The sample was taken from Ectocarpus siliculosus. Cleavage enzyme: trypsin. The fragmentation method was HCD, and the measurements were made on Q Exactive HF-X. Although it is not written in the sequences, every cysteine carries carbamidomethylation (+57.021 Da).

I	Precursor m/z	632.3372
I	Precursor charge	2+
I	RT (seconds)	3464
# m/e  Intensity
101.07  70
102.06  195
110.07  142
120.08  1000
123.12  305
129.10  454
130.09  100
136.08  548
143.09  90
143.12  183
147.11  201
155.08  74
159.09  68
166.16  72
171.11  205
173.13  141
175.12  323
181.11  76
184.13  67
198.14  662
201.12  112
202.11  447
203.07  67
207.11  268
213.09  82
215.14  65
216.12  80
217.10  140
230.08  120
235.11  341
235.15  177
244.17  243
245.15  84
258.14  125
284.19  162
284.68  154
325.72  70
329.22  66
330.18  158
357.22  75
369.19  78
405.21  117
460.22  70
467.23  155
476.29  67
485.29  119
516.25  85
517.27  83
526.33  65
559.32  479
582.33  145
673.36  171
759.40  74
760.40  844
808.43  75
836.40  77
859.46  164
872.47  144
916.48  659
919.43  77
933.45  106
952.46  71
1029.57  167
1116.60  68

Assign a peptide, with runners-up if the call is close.
* FSLGVSNPSSLR (99%)

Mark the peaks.
120.08 imm F, 760.40 y(7), 916.48 y(9), 559.32 y(5), 235.11 b(2), 175.12 y(1), 207.11 a(2), 171.11 int LG, 143.12 int LG-28, 673.36 y(6), 1029.57 y(10), 859.46 y(8), 330.18 b(3)-18, 173.13 int SL-28, 217.10 b(2)-18, 258.14 int SLG, 405.21 b(4), 201.12 int SL, 1116.60 y(11)

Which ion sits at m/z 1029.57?
The annotation at m/z 1029.57 is y(10), which stands for the last 10 residues (LGVSNPSSLR), charge 1+.

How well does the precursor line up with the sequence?
Taking 632.3382 as the calculated m/z, the error equals -1.6 ppm.

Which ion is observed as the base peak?
m/z 120.08 is identified as imm F, representing the immonium ion of phenylalanine.

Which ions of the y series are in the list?
y1, y5, y6, y7, y8, y9, y10 and y11.